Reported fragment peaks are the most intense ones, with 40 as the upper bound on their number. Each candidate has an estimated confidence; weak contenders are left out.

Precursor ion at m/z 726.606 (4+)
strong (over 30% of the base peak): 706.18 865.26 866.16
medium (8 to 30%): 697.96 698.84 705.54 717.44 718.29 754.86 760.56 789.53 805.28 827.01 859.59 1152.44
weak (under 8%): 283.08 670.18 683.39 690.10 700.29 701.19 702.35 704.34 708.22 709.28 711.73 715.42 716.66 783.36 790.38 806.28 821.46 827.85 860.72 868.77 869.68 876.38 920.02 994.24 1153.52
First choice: FYDLSSKYYQTIGNHASYYKDALR [high, 90%]
Modified residues: none
Monoisotopic mass: 2902.3926 Da
Protein: 26S proteasome non-ATPase regulatory subunit 13 (Psmd13, Q9WVJ2)
Residues: 155-178
Observed mass: 2902.395 Da
Order not shown by the fragments: F1-Y2, S5-Q10, G13-R24
Annotated peaks:
- y12(2+), 697.96
- y13(2+), 754.86
- y14(2+), 805.28
- y20(3+), 789.53
- y21(3+), 827.01
- y22(3+), 865.26
- b11(2+), 698.84
- a2, 283.08

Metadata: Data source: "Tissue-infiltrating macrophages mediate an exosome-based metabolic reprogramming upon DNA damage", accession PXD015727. The sample derives from Mus musculus. Experimental condition: run type: fraction series; material: bone marrow-derived macrophage conditioned medium; medium: serum-free medium; time: 24 hours culture; extract: SDS-PAGE gel slices, in-gel trypsin digest. Peptides were produced with trypsin as the protease. Measurements were performed with LTQ Orbitrap as the instrument. MS2 resolution: low (0.5 m/z tolerance).